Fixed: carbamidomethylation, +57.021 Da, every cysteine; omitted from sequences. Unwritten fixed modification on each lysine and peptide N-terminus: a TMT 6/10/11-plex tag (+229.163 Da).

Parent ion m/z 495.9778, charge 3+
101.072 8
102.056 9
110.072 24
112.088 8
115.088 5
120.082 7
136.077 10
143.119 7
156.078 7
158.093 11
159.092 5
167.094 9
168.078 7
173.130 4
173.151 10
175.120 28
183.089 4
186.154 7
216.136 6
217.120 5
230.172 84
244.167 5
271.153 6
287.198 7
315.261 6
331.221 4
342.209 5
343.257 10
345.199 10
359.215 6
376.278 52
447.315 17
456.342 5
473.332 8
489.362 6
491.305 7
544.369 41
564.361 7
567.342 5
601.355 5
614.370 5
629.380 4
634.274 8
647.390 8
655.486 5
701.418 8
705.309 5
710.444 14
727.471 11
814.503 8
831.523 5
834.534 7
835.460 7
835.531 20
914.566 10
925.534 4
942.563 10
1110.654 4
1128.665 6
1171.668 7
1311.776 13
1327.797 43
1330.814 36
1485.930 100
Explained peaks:
376.28 y(1)
447.32 y(2)
544.37 y(3)
343.26 b(1)
456.34 b(2)
727.47 b(4)
814.50 b(5)
942.56 b(6)
1110.65 b(8)
710.44 b(4)-17
925.53 b(6)-17
315.26 a(1)
914.57 a(6)
1485.93 precursor
101.07 imm. Q
112.09 imm. R-17
230.17 whole tag
Best match: ILRDSQPAK
Match confidence: very high
Other candidates: none close
Mass error: +2.4 ppm
Explained intensity: 48%
Bond coverage: 7 of 8
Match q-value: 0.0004

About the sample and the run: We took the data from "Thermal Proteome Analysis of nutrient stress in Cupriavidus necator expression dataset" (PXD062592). Sampled organism(s): Cupriavidus necator H16. Recorded for this sample: strain: H16; material: cells. The peptides result from digestion with trypsin. Mass spectrometer: Q Exactive. Fragment peaks have been charge-reduced to 1+ wherever their charge could be determined.